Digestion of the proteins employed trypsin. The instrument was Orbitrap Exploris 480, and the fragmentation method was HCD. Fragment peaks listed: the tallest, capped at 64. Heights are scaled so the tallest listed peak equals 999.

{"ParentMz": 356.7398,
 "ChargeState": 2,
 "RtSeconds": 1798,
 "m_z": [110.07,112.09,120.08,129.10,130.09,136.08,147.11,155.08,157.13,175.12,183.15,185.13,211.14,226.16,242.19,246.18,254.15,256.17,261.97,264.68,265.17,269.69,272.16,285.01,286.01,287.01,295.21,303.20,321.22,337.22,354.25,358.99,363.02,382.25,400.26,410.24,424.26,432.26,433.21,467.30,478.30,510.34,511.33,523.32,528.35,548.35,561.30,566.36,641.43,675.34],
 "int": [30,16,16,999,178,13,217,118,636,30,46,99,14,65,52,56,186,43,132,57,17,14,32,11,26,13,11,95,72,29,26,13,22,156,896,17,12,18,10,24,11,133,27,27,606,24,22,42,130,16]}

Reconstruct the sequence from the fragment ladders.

Charge 2+ and m/z 356.7398 put the neutral mass of the precursor at 711.465 Da.

From a start of water plus a proton (19.018), the y ions read from the C-terminal end:
y1 147.11: +128.09 = K
y2 246.18: +99.07 = V
y3 303.20: +57.02 = G
y4 400.26: +97.06 = P
y5 528.35: +128.09 = K
y6 641.43: +113.08 = L/I
Delta mass, final y ion to intact peptide (MH+): 71.04 = A

The b-ion series, read from the N-terminus, with a start of 1.007 (one proton):
b2 185.13: +184.12 = possibly A + L/I (order not shown)
b(n) 467.30: +282.17 = an unread stretch
b(n) 566.36: +99.06 = V
Final b -> MH+ less water: 128.10 = K

The peptide in the match is ALKPGVK, at 711.464 Da by calculation. The steps do not tell L from I, so the letters chosen there are not shown by the ladders.

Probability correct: 0.99
Peak annotations: {"y1-H2O": 129.10, "y1-NH3": 130.09, "y1": 147.11, "int. PG": 155.08, "a2": 157.13, "b2": 185.13, "int. KP": 226.16, "int. LK": 242.19, "y2": 246.18, "int. PGV": 254.15, "y5-NH3²⁺": 256.17, "y5²⁺": 264.68, "b3-H2O": 295.21, "y3": 303.20, "y6²⁺": 321.22, "y4-H2O": 382.25, "y4": 400.26, "b5": 467.30, "y5": 528.35, "b6-H2O": 548.35, "b6": 566.36, "y6": 641.43}